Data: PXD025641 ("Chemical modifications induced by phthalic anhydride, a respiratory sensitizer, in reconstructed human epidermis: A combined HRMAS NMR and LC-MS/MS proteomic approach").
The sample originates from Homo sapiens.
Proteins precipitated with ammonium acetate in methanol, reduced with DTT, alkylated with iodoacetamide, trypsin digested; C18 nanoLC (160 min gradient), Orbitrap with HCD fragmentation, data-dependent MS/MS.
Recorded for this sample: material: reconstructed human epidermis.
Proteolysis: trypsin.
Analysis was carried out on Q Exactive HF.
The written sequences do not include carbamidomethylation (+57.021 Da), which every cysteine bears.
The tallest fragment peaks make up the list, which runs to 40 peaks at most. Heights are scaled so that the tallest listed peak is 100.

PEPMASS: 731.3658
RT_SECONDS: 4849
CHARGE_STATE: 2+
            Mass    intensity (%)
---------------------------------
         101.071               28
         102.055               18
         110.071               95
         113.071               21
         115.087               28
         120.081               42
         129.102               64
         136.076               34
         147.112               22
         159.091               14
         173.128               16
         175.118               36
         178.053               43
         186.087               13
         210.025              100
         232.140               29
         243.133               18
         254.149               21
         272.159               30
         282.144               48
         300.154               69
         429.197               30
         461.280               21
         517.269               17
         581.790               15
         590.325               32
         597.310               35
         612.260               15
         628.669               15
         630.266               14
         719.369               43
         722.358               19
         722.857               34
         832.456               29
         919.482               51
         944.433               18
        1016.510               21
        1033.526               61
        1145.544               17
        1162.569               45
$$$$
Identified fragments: 175.12 (y1 +R), 232.14 (y2 +G), 461.28 (y4 +TK), 590.33 (y5 +E), 719.37 (y6 +E), 832.46 (y7 +L), 919.48 (y8 +S), 1033.53 (y9 +N), 517.27 (y9++), 1162.57 (y10 +E), 581.79 (y10++), 300.15 (b3 +[+27.9949]-ASL), 429.20 (b4 +E), 630.27 (b6 +NS), 1145.54 (y10-NH3), 282.14 (b3-H2O), 612.26 (b6-H2O), 272.16 (a3), 722.36 (precursor-H2O++), 243.13 (internal LE), 102.06 (imm. E)
Best hit: [+27.9949]-ASLENSLEETKGR
Conf.: good
Molecular formula: C59H100N18O25 | Intensity explained: 50% | Cleavages seen: 9 of 12 | Neutral mass: 1460.717 Da | Stretches of unproven order: A1-L3, T10-K11